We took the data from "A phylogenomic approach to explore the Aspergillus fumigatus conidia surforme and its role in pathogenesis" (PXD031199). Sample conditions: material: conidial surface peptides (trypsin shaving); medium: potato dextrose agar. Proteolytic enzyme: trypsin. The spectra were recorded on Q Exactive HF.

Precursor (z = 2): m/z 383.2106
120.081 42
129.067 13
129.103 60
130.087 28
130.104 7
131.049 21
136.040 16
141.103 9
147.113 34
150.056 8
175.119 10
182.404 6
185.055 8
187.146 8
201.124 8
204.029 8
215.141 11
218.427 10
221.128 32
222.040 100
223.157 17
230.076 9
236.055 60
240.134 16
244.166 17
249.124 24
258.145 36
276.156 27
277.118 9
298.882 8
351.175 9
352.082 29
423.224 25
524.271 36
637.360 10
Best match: GALTFEK (confidence 0.99)
Error: -0.3 ppm
Precursor neutral mass: 764.407 Da
Ions assigned: 147.113 is y1; 276.156 is y2; 423.224 is y3; 524.271 is y4; 637.360 is y5; 129.067 is b2; 129.103 is y1-H2O; 130.087 is y1-NH3; 258.145 is y2-H2O; 120.081 is imm(F); 130.104 is y1-H2O M+1